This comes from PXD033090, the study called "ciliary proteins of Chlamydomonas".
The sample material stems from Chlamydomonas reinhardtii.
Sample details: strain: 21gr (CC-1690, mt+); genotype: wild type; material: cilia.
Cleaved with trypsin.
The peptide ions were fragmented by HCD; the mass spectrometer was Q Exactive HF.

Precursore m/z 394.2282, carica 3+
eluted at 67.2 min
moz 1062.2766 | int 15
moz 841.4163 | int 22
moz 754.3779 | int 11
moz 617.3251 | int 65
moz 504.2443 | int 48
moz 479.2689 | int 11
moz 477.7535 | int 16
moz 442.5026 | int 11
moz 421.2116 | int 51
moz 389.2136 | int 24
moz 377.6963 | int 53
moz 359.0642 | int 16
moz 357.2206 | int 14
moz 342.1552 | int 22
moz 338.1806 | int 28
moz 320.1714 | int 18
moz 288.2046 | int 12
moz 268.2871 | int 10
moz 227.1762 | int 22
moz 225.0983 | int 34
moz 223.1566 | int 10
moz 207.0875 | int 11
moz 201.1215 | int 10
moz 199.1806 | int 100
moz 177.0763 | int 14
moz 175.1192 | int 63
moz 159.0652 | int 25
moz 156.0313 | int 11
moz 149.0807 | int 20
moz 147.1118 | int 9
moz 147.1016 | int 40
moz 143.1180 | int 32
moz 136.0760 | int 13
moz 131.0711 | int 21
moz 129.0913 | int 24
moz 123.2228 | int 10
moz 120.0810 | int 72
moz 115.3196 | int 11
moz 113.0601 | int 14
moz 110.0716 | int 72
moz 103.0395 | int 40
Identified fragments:
| m/z | ion |
|---|---|
| 110.0716 | imm. H |
| 175.1192 | y1 |
| 199.1806 | a2 |
| 201.1215 | LS internal |
| 207.0875 | SH-H2O internal |
| 225.0983 | SH internal |
| 227.1762 | b2 |
| 320.1714 | LSH-H2O internal |
| 338.1806 | LSH internal |
| 377.6963 | y6++ |
| 389.2136 | y3 |
| 421.2116 | y7++ |
| 477.7535 | y8++ |
| 504.2443 | y4 |
| 617.3251 | y5 |
| 754.3779 | y6 |
| 841.4163 | y7 |
Shortlist:
  LILSHIDVDR (99%)
Modified residues: none
Theoretical neutral mass: 1179.6612 Da
Mass error: +1.4 ppm
Backbone bonds with an ion: 7 of 9
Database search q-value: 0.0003
Observed mass: 1179.663 Da
Order not shown by the fragments: V8-D9